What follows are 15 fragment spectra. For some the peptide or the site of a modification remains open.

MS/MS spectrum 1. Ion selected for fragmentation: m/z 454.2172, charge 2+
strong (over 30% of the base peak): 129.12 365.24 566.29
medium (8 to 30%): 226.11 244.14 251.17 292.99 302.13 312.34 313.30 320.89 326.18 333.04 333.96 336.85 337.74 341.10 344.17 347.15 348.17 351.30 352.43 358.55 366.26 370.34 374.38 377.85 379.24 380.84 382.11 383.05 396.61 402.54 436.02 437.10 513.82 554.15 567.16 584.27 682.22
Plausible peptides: {"PKPS[+79.9663]SSPK": "55%"}
Marked peaks:
ion	m/z
y1-H2O	129.12
b2	226.11
y2	244.14
b6-H3PO4	566.29
y6-H3PO4	584.27
y6	682.22

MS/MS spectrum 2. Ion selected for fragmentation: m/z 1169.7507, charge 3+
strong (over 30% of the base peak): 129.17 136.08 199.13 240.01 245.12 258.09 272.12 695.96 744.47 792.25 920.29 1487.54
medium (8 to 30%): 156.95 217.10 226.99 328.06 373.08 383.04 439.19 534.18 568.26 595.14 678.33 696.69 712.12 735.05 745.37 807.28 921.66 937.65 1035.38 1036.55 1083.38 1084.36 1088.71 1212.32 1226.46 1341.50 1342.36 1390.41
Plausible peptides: none found

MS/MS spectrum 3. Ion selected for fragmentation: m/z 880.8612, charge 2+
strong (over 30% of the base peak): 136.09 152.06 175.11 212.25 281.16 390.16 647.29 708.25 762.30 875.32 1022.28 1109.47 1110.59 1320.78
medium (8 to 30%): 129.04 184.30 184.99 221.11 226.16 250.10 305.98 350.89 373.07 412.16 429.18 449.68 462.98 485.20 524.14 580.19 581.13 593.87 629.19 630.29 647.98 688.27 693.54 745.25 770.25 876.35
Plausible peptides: {"GSES[+79.9663]PNSFLDQESQR": "85%", "GS[+79.9663]ESPNSFLDQESQR": "10%"}
Intensity explained: 44%; Backbone bonds with an ion: 8 of 14
Marked peaks, assuming the first:
ion	m/z
y1	175.11
y3-NH3	373.07
y3	390.16
y7-H2O^2+	429.18
y5-H2O	629.19
y5-NH3	630.29
y5	647.29
y6-NH3	745.25
y6	762.30
y7	875.32
y7 M+1	876.35
y8	1022.28
y9	1109.47
y9 M+1	1110.59
y11	1320.78

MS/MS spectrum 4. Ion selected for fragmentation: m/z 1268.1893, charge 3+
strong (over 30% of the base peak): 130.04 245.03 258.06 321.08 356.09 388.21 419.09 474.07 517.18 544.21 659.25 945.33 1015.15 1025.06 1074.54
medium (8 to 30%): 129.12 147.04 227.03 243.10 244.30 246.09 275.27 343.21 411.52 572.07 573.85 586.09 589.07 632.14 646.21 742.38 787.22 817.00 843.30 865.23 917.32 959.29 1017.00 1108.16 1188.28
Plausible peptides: not identified

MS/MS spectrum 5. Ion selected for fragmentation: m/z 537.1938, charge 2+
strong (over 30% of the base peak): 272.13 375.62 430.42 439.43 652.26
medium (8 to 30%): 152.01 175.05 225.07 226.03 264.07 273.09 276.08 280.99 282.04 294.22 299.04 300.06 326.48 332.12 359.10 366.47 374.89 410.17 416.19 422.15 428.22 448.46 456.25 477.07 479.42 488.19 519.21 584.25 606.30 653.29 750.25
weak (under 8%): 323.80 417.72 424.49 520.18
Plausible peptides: {"S[+79.9663]RGSS[+79.9663]YTR": "50%", "S[+79.9663]RGSSYT[+79.9663]R": "30%", "S[+79.9663]RGS[+79.9663]SYTR": "10%"}
Marked peaks, assuming the first:
ion	m/z
y1	175.05
b2-H3PO4	226.03
y2	276.08
y6^2+	375.62
y3-NH3	422.15
y3	439.43
parent-H3PO4^2+	488.19
y4	606.30
y6-H3PO4	652.26
y6-H3PO4 M+1	653.29
y6	750.25

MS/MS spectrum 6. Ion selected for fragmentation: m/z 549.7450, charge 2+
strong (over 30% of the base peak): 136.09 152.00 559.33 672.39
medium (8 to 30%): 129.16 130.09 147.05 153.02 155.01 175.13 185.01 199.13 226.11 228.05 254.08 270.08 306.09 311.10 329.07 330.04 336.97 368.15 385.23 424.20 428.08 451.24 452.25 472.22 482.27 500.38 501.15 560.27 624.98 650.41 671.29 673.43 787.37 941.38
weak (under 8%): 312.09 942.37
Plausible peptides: {"S[+79.9663]SGDLSSPIR": "50%", "SS[+79.9663]GDLSSPIR": "50%"}
Marked peaks, assuming the first:
ion	m/z
y1	175.13
y2-H2O	270.08
b3	312.09
b4-H3PO4	329.07
y6^2+	336.97
y3	385.23
y4	472.22
y5	559.33
y5 M+1	560.27
y6	672.39
y6 M+1	673.43
y7	787.37

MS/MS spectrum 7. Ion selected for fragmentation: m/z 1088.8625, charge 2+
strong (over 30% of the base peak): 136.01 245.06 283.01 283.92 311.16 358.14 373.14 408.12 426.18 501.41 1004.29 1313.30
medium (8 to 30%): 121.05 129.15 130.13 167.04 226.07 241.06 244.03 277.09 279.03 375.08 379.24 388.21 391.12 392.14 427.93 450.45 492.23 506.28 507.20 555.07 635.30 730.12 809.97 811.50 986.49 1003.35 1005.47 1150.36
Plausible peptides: unidentified

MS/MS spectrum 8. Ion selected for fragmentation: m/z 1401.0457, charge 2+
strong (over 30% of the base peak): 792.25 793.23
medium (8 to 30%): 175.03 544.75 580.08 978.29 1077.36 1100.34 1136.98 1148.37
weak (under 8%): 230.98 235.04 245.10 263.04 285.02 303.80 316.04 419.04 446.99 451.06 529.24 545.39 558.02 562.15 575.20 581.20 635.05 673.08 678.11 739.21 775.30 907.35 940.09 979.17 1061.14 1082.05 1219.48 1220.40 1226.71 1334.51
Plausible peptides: no confident match

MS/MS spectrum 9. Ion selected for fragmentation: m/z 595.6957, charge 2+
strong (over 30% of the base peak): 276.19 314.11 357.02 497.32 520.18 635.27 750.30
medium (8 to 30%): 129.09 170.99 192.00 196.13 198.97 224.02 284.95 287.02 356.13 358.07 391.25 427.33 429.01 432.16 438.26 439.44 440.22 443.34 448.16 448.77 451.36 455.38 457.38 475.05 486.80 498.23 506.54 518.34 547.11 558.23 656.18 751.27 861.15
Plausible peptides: {"GSS[+79.9663]EDDEDTR": "65%", "GS[+79.9663]SEDDEDTR": "35%"}
Marked peaks, assuming the first:
ion	m/z
y2	276.19
y3	391.25
y7^2+	440.22
y9-H3PO4^2+	518.34
y4	520.18
y5	635.27
y6	750.30
y6 M+1	751.27

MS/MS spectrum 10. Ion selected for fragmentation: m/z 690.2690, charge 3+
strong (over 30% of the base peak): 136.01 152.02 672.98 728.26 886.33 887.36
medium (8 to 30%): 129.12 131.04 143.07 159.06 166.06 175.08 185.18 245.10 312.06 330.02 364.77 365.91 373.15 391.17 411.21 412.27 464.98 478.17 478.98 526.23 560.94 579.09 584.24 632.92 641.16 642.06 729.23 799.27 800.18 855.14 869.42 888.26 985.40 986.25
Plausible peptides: {"SSSM[+15.9949]S[+79.9663]S[+79.9663]IDLVSASDDVHR": "20%", "SSS[+79.9663]M[+15.9949]SS[+79.9663]IDLVSASDDVHR": "20%", "SS[+79.9663]SM[+15.9949]SS[+79.9663]IDLVSASDDVHR": "20%", "S[+79.9663]SSM[+15.9949]SS[+79.9663]IDLVSASDDVHR": "15%"}
Marked peaks, assuming the first:
ion	m/z
y1	175.08
y2	312.06
y6^2+	364.77
y3	411.21
b5-H3PO4	478.17
y4	526.23
y5	641.16
y5 M+1	642.06
y6	728.26
y6 M+1	729.23
y7	799.27
y7 M+1	800.18
y8	886.33
y8 M+1	887.36
y9	985.40
b9-H3PO4	986.25

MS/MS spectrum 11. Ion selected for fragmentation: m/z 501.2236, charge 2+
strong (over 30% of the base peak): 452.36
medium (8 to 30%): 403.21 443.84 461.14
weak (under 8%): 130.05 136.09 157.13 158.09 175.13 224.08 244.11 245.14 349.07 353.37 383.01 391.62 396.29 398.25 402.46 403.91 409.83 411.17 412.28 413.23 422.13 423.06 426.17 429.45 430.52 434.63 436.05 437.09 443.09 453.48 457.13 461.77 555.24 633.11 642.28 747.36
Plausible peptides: {"RSIS[+79.9663]ESSR": "45%", "RS[+79.9663]ISESSR": "40%", "RSISES[+79.9663]SR": "10%"}
Marked peaks, assuming the first:
ion	m/z
y1-H2O	157.13
y1-NH3	158.09
y1	175.13
y3	349.07
b4-H3PO4	426.17
parent-H3PO4^2+	452.36
y4-NH3	461.14
b5-H3PO4	555.24
b6-H3PO4	642.28
y7-H3PO4	747.36

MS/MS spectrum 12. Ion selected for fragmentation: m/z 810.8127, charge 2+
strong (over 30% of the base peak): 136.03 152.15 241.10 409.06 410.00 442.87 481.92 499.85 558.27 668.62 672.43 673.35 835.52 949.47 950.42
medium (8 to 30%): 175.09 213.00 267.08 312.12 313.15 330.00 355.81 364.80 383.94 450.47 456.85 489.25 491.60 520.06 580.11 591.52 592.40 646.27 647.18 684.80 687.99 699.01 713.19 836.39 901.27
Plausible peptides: {"EEADENYNS[+79.9663]VNTR": "90%", "EEADENYNSVNT[+79.9663]R": "10%"}
Intensity explained: 38%; Backbone bonds with an ion: 4 of 12
Marked peaks, assuming the first:
ion	m/z
imm. Y	136.03
y1	175.09
b2-H2O	241.10
b3-H2O	312.12
b3	330.00
y4	489.25
y5-H3PO4	558.27
y10^2+	646.27
y6-H3PO4	672.43
b6	687.99
y7-H3PO4	835.52
y7-H3PO4 M+1	836.39
y8-H3PO4	949.47

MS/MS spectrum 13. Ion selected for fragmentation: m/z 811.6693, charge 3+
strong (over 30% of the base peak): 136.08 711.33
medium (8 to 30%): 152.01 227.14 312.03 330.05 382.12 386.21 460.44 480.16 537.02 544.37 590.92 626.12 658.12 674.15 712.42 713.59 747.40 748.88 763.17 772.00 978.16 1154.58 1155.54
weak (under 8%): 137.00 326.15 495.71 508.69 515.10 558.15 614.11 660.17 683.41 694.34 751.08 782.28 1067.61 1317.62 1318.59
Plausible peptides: not identified

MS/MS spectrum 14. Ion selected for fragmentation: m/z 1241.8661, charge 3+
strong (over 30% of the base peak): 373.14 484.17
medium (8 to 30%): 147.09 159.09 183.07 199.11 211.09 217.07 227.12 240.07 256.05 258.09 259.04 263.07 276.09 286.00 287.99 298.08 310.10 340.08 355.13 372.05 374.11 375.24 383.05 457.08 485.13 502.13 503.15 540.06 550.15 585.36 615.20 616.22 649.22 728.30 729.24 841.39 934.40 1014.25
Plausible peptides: no peptide assigned

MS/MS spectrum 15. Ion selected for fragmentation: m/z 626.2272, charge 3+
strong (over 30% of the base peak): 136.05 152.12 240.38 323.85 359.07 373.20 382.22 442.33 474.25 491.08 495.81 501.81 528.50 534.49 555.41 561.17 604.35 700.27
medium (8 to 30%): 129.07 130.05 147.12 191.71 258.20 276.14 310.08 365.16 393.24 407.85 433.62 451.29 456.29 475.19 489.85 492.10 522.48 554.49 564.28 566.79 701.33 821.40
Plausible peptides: {"RRS[+79.9663]PS[+79.9663]VS[+79.9663]S[+79.9663]PEPTEK": "98%"}
Intensity explained: 30%; Backbone bonds with an ion: 4 of 13
Marked peaks:
ion	m/z
a1 or y1-H2O	129.07
y1	147.12
b3-H3PO4^2+	191.71
y2-H2O	258.20
y2	276.14
b5-H3PO4^2+	323.85
b3-H3PO4	382.22
b8^3+ or b9-H3PO4^3+	393.24
y4-H2O	456.29
y4	474.25
y4 M+1	475.19
y6	700.27
y6 M+1	701.33

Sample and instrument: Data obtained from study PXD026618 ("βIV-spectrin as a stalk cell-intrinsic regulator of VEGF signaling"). Species of origin: Mus musculus. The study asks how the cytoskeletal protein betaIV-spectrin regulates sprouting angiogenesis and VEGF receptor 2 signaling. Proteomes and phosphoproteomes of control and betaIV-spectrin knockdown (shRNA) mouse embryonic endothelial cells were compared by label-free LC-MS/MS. The mass spectrometer was Orbitrap Fusion Lumos. Fragments were measured at unit resolution, so match them within 0.5 m/z.